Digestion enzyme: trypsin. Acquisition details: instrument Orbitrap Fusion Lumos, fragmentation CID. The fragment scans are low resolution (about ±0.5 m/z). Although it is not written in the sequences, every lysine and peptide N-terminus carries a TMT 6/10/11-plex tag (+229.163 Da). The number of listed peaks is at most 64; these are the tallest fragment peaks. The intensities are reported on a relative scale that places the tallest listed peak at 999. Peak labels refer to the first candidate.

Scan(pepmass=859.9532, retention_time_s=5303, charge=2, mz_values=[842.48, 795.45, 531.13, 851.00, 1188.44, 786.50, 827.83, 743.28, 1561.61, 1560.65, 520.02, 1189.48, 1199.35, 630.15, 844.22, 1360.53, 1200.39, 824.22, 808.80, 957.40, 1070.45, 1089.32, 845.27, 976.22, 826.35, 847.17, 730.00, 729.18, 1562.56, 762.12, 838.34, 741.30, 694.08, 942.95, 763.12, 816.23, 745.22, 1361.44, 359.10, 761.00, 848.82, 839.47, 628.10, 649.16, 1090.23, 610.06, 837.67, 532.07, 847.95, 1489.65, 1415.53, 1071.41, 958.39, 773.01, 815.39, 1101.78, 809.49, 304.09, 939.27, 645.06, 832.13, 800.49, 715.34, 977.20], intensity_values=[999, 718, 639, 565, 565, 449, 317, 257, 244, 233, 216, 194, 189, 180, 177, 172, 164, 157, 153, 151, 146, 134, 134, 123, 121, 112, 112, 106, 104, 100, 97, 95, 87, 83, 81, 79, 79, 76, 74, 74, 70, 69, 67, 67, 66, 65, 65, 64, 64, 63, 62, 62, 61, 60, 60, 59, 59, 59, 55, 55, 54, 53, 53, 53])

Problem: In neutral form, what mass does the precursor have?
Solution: 1717.892 Da, where the mass equals 2 times (m/z − 1.00728).

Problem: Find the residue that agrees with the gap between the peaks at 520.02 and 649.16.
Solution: Observed 129.14, residue mass 129.04, matched to glutamate (E).

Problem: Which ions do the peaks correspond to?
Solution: 304.09 -> y2 | 520.02 -> y4 | 649.16 -> y5 | 762.12 -> y6 | 976.22 -> y8 | 1089.32 -> y9 | 1188.44 -> y10 | 1360.53 -> y12 | 359.10 -> b1 | 531.13 -> b3 | 630.15 -> b4 | 743.28 -> b5 | 844.22 -> b6 | 957.40 -> b7 | 1070.45 -> b8 | 1199.35 -> b9 | 1415.53 -> b11 | 786.50 -> b12^2+ | 745.22 -> y6-NH3 | 826.35 -> b6-H2O | 939.27 -> b7-H2O | 715.34 -> a5 | 816.23 -> a6 | 851.00 -> parent-H2O^2+ | 532.07 -> b3 13C | 977.20 -> y8 13C | 1090.23 -> y9 13C | 1189.48 -> y10 13C | 1200.39 -> b9 13C | 1361.44 -> y12 13C

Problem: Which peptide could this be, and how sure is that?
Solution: EGDVLTLLESERE - 0.99

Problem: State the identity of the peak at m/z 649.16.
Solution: The peak at m/z 649.16 comes from y5, that is, the last 5 residues (ESERE), charge 1+.

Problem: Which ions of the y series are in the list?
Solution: y2, y4, y5, y6, y8, y9, y10 and y12.

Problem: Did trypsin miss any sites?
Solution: 1 left uncut: after R12.

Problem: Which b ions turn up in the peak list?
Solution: b1, b3, b4, b5, b6, b7, b8, b9, b11 and b12.